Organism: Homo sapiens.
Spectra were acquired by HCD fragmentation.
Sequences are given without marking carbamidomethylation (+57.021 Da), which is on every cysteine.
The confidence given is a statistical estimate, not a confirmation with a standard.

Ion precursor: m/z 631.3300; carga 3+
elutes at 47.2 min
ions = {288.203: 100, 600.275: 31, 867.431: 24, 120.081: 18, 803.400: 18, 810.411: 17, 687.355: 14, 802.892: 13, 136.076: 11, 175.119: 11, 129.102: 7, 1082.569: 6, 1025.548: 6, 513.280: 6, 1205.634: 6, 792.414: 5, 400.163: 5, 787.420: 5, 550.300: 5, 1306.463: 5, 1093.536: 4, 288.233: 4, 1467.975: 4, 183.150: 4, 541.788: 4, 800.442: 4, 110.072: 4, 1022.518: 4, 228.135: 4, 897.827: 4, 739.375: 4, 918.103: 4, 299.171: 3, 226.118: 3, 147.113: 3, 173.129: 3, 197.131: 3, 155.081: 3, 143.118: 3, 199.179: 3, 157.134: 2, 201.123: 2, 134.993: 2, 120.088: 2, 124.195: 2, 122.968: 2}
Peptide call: Q(deam)RGQEPLGPGALHFDLR [0.60]; QRGQ(deam)EPLGPGALHFDLR [0.40]
Positional isomers that this scan does not fully resolve.
Measured neutral mass: 1890.968 Da
Fragment assignments for the first candidate: 110.072 imm(H) | 120.081 imm(F) | 155.081 int(GP) | 175.119 y1 | 226.118 int(PGA) | 288.203 y2 | 400.163 int(HFD) | 513.280 y9++ | 541.788 y10++ | 550.300 y4 | 600.275 b5 | 687.355 y5 | 800.442 y6 | 802.892 b15++ | 803.400 b15++ iso1 | 810.411 b7 | 867.431 b8 | 1025.548 y9 | 1082.569 y10 | 1205.634 b12